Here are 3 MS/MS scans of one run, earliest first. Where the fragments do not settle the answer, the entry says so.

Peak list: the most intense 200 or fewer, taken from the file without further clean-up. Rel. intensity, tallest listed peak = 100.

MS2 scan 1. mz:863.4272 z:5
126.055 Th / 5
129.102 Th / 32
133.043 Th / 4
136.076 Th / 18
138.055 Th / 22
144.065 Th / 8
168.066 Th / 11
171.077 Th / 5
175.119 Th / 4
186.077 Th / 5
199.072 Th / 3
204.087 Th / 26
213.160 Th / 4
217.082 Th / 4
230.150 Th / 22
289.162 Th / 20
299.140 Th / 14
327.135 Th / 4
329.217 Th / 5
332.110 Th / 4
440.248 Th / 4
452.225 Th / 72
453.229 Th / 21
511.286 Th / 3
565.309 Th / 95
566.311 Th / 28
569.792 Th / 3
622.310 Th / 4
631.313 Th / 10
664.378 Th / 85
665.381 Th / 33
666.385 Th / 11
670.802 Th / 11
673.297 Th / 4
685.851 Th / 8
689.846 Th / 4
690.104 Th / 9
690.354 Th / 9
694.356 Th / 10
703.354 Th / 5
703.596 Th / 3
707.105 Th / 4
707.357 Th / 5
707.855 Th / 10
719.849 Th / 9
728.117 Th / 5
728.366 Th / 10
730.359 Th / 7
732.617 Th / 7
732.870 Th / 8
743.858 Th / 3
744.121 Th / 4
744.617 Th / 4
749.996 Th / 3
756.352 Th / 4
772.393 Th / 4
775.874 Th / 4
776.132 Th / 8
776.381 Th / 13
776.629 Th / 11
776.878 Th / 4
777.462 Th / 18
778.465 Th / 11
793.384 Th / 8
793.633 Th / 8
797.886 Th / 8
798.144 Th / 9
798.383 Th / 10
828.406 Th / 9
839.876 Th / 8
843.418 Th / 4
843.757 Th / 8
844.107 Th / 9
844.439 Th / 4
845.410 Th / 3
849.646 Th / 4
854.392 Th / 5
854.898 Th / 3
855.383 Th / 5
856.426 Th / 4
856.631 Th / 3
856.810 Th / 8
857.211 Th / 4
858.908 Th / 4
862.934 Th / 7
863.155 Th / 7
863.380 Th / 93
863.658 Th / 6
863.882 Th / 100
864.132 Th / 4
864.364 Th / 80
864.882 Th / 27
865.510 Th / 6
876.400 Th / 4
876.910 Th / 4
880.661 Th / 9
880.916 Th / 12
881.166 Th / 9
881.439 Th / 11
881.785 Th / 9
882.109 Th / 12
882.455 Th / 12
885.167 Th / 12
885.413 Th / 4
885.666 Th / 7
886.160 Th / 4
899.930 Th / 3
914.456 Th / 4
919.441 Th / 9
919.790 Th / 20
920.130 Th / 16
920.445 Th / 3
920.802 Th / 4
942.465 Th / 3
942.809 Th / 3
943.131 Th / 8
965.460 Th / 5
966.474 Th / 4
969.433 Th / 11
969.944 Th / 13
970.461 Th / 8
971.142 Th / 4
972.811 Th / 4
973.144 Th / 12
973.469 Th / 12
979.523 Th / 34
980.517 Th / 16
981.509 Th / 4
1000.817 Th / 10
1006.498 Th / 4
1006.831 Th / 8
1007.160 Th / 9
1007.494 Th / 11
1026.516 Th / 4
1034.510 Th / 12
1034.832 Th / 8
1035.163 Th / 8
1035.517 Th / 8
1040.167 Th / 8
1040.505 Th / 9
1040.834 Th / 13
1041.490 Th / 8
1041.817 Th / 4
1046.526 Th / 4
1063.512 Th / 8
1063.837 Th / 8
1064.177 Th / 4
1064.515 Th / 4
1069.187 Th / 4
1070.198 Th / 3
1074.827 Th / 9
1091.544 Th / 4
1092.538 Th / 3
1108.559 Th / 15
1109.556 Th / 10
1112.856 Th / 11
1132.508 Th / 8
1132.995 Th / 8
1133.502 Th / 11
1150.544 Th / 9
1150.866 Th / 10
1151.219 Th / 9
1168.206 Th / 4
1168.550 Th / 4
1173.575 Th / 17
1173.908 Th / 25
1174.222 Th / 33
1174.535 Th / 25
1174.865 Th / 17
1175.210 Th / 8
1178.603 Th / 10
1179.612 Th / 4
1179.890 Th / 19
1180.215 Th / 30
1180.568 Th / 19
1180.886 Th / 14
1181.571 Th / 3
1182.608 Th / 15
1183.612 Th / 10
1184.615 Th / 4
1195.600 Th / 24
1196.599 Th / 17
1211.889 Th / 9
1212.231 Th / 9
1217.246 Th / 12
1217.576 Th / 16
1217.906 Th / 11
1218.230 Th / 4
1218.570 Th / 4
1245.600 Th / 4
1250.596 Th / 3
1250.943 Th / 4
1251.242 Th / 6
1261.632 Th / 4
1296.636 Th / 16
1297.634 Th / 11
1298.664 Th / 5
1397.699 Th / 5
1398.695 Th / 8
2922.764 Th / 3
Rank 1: TKVEATKN(deam)ETSAPFKERPTPSLNNNC(cam)TTSEDSLVLYNR [possible, 45%]; alternatively TKVEATKNETSAPFKERPTPSLNN(deam)NC(cam)TTSEDSLVLYNR [unlikely, 15%]; alternatively TKVEATKNETSAPFKERPTPSLN(deam)NNC(cam)TTSEDSLVLYNR [unlikely, 15%]; alternatively TKVEATKNETSAPFKERPTPSLNNN(deam)C(cam)TTSEDSLVLYNR [unlikely, 15%]
Localization is not certain.
Source protein: Bifunctional glutamate/proline--tRNA ligase (EPRS1, P07814) | Precursor neutral mass: 4312.100 Da
Marked peaks, assuming the first:
- y1, 175.12
- y2, 289.16
- y3, 452.23
- y4, 565.31
- y5, 664.38
- y6, 777.46
- y8, 979.52
- y9, 1108.56
- y10, 1195.60
- y11, 1296.64
- y12, 1397.70
- b2, 230.15
- b3, 329.22
- b12, 1261.63
- b12^2+, 631.31
- b24^3+, 881.44
- b26^3+, 972.81
- b27^3+, 1006.50
- b28^3+, 1040.17
- b29^3+, 1069.19
- b31^3+, 1150.54
- b33^3+, 1217.25
- y9-NH3, 1091.54
- y12-H2O^2+, 690.35
- y18-H2O^2+, 1041.49
- b4-H2O, 440.25
- b5-H2O, 511.29
- b8-NH3, 856.43
- b11-NH3, 1173.58
- b12-H2O^2+, 622.31
- internal-SE-H2O, 199.07
- internal-LV, 213.16
- internal-SE, 217.08
- internal-SED, 332.11
- Imm-C(cam), 133.04
- Imm-Y, 136.08
- y3 iso1, 453.23
- y4 iso1, 566.31
- y5 iso1, 665.38
- y5 iso2, 666.39
- y6 iso1, 778.47
- b26^3+ iso1, 973.14
- b27^3+ iso1, 1006.83
- b27^3+ iso2, 1007.16
- b27^3+ iso3, 1007.49
- b28^3+ iso1, 1040.51
- b28^3+ iso2, 1040.83
- y9-NH3 iso1, 1092.54
- y9 iso1, 1109.56
- y10 iso1, 1196.60
- b33^3+ iso1, 1217.58
- b33^3+ iso2, 1217.91
- b33^3+ iso3, 1218.23
- y11 iso1, 1297.63
- y12 iso1, 1398.70

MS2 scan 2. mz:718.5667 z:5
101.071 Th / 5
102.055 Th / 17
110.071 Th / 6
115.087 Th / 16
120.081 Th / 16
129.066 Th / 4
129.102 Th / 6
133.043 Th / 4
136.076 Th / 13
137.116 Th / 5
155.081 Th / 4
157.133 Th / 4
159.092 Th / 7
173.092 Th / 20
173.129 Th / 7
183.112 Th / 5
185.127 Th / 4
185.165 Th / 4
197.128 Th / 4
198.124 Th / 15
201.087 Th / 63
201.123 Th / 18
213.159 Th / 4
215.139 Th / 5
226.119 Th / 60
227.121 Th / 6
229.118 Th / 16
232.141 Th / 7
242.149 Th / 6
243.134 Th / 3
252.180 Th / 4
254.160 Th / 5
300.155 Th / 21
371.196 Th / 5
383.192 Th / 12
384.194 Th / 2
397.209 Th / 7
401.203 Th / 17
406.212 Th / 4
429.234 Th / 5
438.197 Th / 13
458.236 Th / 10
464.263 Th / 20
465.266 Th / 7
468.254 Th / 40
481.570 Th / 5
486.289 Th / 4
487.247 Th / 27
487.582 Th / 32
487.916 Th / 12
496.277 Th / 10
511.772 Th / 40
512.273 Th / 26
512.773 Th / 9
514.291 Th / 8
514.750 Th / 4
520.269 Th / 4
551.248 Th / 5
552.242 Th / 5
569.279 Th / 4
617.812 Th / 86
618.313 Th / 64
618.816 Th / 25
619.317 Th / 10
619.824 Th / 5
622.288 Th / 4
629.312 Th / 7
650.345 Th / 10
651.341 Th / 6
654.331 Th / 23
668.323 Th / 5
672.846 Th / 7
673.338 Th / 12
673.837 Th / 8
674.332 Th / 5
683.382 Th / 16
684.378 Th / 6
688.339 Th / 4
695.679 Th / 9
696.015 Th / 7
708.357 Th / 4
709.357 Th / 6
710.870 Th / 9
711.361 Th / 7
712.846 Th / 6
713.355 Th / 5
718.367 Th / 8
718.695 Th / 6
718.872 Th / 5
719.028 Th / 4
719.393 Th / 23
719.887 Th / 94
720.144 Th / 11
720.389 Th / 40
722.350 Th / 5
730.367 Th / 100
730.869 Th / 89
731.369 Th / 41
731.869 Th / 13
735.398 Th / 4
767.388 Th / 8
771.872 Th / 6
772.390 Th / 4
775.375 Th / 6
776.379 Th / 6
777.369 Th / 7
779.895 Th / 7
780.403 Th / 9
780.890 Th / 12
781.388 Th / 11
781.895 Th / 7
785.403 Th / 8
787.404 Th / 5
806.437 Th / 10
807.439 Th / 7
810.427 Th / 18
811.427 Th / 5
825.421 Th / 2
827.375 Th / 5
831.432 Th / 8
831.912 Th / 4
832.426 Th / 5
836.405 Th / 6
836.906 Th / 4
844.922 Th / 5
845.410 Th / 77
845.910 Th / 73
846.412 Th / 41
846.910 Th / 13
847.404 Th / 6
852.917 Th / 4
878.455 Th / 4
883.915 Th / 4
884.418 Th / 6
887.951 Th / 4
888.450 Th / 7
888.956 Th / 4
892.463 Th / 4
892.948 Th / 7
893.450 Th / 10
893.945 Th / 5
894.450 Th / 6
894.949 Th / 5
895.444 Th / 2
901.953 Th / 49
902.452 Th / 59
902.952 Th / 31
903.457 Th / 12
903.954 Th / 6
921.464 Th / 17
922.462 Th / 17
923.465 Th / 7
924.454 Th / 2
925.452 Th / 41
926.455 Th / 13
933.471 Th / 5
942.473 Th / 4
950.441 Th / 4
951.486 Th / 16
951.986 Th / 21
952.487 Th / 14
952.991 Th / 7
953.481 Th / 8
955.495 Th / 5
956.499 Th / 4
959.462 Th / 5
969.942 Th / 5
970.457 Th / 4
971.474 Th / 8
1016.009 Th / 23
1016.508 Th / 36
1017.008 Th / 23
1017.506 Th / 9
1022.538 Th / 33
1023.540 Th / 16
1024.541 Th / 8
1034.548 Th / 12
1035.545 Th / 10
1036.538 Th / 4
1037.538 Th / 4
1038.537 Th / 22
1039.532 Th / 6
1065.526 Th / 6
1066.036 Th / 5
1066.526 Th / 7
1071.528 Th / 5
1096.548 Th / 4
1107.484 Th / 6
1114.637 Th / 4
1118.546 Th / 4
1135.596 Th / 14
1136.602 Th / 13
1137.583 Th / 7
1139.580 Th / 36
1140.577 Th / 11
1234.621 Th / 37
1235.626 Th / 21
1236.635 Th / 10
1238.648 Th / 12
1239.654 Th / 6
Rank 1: RPPLKEFFVDDSEEIVEVPQPDPNQPKPEGR [probable, 90%]
Modified residues: none | Formula: C160H246N42O52 | Precursor mass error: +2.1 ppm | Backbone bonds with an ion: 14 of 30 | Source protein: Disco-interacting protein 2 homolog B (DIP2B, Q9P265) | Precursor neutral mass: 3587.797 Da
Marked peaks:
- y2, 232.14
- y4, 458.24
- y6, 683.38
- y9, 1022.54
- y9^2+, 511.77
- y11, 1234.62
- y11^2+, 617.81
- y13^2+, 730.37
- y13^3+, 487.25
- y14^2+, 779.90
- y14^3+, 520.27
- b2, 254.16
- b9, 1114.64
- b11^2+, 672.85
- b13^2+, 780.89
- b14^2+, 845.41
- b15^2+, 901.95
- b16^2+, 951.49
- b17^2+, 1016.01
- b14-H2O^2+, 836.41
- b15-H2O^2+, 892.95
- b16-H2O^2+, 942.47
- internal-PQPD, 438.20
- internal-NQPK, 468.25
- internal-PDPNQ, 552.24
- Imm-Q, 101.07
- Imm-E, 102.06
- Imm-F, 120.08
- y13^3+ iso1, 487.58
- y13^3+ iso2, 487.92
- y9^2+ iso1, 512.27
- y9^2+ iso2, 512.77
- y11^2+ iso1, 618.31
- y11^2+ iso2, 618.82
- y11^2+ iso3, 619.32
- y13^2+ iso1, 730.87
- y13^2+ iso2, 731.37
- y13^2+ iso3, 731.87
- y14^2+ iso1, 780.40
- b13^2+ iso1, 781.39
- b13^2+ iso2, 781.90
- b14-H2O^2+ iso1, 836.91
- b14^2+ iso1, 845.91
- b14^2+ iso2, 846.41
- b14^2+ iso3, 846.91
- b15-H2O^2+ iso1, 893.45
- b15-H2O^2+ iso2, 893.95
- b15-H2O^2+ iso3, 894.45
- b15^2+ iso1, 902.45
- b15^2+ iso2, 902.95
- b15^2+ iso3, 903.46
- b16^2+ iso1, 951.99
- b16^2+ iso2, 952.49
- b16^2+ iso3, 952.99
- b17^2+ iso1, 1016.51
- b17^2+ iso2, 1017.01
- b17^2+ iso3, 1017.51
- y9 iso1, 1023.54
- y9 iso2, 1024.54
- y11 iso1, 1235.63
- y11 iso2, 1236.64

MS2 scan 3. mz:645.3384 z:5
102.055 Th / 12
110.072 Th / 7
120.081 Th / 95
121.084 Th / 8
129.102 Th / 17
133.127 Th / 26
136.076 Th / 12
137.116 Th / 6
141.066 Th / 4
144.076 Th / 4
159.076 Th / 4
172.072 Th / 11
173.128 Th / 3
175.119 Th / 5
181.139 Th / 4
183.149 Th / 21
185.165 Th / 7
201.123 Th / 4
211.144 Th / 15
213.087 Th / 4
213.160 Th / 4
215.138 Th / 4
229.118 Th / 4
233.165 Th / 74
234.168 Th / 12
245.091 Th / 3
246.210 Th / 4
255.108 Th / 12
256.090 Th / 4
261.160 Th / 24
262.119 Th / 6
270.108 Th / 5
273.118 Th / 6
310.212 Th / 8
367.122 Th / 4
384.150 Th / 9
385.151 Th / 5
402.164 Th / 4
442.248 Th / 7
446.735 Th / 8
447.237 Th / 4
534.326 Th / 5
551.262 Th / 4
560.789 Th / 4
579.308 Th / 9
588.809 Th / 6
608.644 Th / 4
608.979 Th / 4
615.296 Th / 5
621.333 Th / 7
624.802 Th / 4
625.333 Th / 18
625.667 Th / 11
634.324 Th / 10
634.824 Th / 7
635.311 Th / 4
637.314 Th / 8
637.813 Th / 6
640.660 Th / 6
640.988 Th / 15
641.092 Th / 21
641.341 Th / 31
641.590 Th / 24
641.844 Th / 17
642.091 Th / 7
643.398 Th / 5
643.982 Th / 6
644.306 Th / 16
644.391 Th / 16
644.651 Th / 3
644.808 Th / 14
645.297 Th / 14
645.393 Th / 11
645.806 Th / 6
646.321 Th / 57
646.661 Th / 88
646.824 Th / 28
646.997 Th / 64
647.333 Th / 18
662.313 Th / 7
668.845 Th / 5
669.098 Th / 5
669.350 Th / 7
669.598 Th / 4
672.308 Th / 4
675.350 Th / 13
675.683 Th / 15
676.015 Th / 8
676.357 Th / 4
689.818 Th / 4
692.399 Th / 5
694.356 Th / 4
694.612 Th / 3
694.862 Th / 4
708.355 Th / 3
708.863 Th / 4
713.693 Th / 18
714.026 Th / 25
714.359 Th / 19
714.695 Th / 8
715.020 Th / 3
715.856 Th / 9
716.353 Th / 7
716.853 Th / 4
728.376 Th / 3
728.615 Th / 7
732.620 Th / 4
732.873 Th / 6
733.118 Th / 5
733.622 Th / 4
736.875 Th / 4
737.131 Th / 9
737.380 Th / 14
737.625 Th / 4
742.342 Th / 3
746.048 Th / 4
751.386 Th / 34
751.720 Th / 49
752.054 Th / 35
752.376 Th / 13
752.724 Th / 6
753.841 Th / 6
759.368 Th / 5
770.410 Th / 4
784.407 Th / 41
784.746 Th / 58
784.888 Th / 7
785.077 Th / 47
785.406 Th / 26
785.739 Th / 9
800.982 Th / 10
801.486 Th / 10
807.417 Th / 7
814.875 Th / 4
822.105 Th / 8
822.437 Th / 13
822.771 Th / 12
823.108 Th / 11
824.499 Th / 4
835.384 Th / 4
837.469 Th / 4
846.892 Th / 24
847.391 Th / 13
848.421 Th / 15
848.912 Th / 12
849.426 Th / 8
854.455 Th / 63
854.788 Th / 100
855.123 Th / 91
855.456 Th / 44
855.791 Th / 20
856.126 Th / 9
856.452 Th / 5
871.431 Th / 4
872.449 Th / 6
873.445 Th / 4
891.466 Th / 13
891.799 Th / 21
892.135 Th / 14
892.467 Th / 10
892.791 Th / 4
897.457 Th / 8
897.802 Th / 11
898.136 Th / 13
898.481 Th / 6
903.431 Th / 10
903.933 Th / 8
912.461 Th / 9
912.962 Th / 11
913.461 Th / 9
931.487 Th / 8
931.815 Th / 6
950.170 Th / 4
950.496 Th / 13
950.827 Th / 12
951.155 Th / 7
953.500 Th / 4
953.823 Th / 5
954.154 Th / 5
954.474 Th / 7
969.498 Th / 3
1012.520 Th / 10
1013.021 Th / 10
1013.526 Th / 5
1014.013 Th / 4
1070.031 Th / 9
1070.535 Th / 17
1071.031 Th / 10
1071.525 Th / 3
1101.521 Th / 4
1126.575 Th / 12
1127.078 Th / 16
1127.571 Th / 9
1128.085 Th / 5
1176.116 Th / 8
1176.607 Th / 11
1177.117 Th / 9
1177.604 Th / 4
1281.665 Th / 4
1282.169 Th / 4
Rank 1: LFNGTEPIVLDSLKQHYFIDRDGEIFR [confident, 99%]
Modified residues: none | Formula: C148H224N38O43 | Precursor mass error: +1.4 ppm | Backbone bonds with an ion: 15 of 26 | Source protein: BTB/POZ domain-containing protein KCTD15 (KCTD15, Q96SI1) | Precursor neutral mass: 3221.656 Da
Marked peaks:
- y1, 175.12
- y5, 621.33
- y7^2+, 446.74
- y9^2+, 560.79
- y10^2+, 634.32
- y11^2+, 715.86
- y13^2+, 848.42
- y14^2+, 912.46
- y14^3+, 608.64
- y16^2+, 1012.52
- y16^3+, 675.35
- y17^2+, 1070.03
- y17^3+, 713.69
- y18^2+, 1126.58
- y18^3+, 751.39
- y19^2+, 1176.12
- y19^3+, 784.41
- y20^3+, 822.11
- y21^3+, 854.46
- b2, 261.16
- b6, 662.31
- b7, 759.37
- b8, 872.45
- b7-NH3, 742.34
- b9-H2O, 953.50
- b17-H2O^2+, 969.50
- a2, 233.17
- internal-GT-H2O, 141.07
- internal-NG-CO, 144.08
- internal-GT, 159.08
- internal-NG, 172.07
- internal-SL-CO, 173.13
- internal-PI-CO, 183.15
- internal-IV-CO, 185.17
- internal-SL, 201.12
- internal-PI, 211.14
- internal-IV, 213.16
- internal-LD, 229.12
- internal-NGT-H2O, 255.11
- internal-FN, 262.12
- internal-NGT, 273.12
- internal-PIV, 310.21
- internal-NGTE, 402.16
- Imm-E, 102.06
- Imm-H, 110.07
- Imm-F, 120.08
- Imm-Y, 136.08
- Imm-F iso1, 121.08
- a2 iso1, 234.17
- y7^2+ iso1, 447.24
- y14^3+ iso1, 608.98
- y10^2+ iso1, 634.82
- y16^3+ iso1, 675.68
- y16^3+ iso2, 676.02
- y17^3+ iso1, 714.03
- y17^3+ iso2, 714.36
- y17^3+ iso3, 714.70
- y11^2+ iso1, 716.35
- y11^2+ iso2, 716.85
- y18^3+ iso1, 751.72
- y18^3+ iso2, 752.05
- y19^3+ iso1, 784.75
- y19^3+ iso2, 785.08
- y19^3+ iso3, 785.41
- y20^3+ iso1, 822.44
- y20^3+ iso2, 822.77
- y20^3+ iso3, 823.11
- y21^3+ iso1, 854.79
- y21^3+ iso2, 855.12
- y21^3+ iso3, 855.46
- b8 iso1, 873.45
- y14^2+ iso1, 912.96
- y14^2+ iso2, 913.46
- y16^2+ iso1, 1013.02
- y16^2+ iso2, 1013.53
- y17^2+ iso1, 1070.54
- y17^2+ iso2, 1071.03
- y17^2+ iso3, 1071.53
- y18^2+ iso1, 1127.08
- y18^2+ iso2, 1127.57
- y19^2+ iso1, 1176.61
- y19^2+ iso2, 1177.12

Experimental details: The specimen is from Homo sapiens. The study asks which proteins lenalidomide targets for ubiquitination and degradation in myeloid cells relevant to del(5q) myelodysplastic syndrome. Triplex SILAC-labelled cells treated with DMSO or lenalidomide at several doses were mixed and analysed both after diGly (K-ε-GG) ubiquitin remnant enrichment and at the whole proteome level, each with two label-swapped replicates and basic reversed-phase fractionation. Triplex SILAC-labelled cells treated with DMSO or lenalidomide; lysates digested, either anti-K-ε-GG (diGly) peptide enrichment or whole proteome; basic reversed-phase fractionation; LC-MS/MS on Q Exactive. Sample conditions: extract: whole proteome; method: triplex SILAC (light/medium/heavy), basic reversed-phase fractionation, Q Exactive; silac mix: light DMSO, medium lenalidomide 1 uM, heavy lenalidomide 10 uM; fraction: 02. The peptides result from digestion with trypsin. The fragmentation method was HCD.